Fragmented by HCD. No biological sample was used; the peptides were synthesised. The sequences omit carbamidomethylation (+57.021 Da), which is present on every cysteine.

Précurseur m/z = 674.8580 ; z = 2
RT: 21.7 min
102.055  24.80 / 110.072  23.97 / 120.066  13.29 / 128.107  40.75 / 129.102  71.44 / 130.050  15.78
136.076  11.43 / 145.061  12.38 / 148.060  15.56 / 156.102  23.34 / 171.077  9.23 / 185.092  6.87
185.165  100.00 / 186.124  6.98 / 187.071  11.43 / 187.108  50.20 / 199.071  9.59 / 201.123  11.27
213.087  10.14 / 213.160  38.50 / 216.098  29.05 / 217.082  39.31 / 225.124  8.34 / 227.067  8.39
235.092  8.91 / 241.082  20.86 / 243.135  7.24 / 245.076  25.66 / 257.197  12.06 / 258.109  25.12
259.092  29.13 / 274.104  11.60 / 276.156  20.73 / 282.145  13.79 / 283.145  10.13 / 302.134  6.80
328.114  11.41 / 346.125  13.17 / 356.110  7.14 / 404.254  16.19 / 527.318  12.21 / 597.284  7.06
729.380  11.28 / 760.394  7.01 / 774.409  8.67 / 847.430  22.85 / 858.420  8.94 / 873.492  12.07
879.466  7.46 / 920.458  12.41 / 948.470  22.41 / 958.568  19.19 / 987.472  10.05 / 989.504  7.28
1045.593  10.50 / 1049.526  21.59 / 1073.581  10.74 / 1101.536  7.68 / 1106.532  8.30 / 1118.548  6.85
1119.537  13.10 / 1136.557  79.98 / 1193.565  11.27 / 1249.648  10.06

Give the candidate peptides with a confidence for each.
VLSTTSRQISQE
Probability: 99%

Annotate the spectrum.
a2: 185.17
y10: 1136.56
b2: 213.16
y2-NH3: 259.09
y2-H2O: 258.11
immonium E: 102.06
y7: 847.43
y8: 948.47
y9: 1049.53
y1-H2O: 130.05
y1: 148.06
y3-NH3: 346.13
y10-NH3: 1119.54
b8: 873.49
b10: 1073.58
y11: 1249.65
y6: 760.39
y10-H2O: 1118.55

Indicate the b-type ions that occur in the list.
b2, b8 and b10.

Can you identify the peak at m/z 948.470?
At m/z 948.470: y8, corresponding to the last 8 residues (TSRQISQE), charge 1+.

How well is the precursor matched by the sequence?
The theoretical m/z is 674.8570, which gives an error of +1.5 ppm.